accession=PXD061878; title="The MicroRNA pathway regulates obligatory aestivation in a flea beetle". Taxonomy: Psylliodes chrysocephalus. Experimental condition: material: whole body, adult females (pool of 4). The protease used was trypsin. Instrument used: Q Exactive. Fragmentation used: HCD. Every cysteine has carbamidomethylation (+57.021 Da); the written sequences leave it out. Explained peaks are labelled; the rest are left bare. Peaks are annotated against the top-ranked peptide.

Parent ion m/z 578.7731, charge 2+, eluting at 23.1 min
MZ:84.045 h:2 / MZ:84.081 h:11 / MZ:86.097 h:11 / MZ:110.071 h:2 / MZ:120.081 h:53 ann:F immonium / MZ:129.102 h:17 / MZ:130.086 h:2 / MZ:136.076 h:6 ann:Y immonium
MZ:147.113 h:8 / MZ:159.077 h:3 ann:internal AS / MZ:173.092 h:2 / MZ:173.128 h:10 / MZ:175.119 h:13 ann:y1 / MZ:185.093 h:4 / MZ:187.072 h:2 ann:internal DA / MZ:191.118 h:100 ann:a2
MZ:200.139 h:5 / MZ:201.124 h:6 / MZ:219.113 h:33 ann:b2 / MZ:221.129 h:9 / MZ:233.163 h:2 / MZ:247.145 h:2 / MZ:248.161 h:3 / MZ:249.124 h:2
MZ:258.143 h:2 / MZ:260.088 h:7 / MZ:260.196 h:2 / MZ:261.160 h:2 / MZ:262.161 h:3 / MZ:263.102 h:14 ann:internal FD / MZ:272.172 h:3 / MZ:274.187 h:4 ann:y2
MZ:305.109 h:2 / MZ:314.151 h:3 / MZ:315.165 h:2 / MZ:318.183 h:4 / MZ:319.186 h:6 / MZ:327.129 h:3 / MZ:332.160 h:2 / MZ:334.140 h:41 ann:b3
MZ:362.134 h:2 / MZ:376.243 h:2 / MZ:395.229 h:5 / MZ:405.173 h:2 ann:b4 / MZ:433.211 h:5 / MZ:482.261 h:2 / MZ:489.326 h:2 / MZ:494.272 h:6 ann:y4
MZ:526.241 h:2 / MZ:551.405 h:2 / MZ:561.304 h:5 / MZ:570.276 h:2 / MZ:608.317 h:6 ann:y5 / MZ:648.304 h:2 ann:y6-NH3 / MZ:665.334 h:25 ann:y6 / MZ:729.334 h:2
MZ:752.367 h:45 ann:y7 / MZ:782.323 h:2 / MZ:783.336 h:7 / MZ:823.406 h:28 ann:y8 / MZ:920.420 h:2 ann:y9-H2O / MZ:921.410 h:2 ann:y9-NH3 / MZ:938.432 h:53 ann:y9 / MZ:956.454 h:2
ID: AFDASGNGYVR (confidence 0.99)
PTMs: none
Calculated monoisotopic mass: 1155.5309 Da
Error: +0.7 ppm
Matched intensity: 71%
From protein: Fatty acid synthase (PSYICH_LOCUS15116, A0A9P0DBQ1)
Organism: Psylliodes chrysocephalus
Precursor neutral mass: 1155.532 Da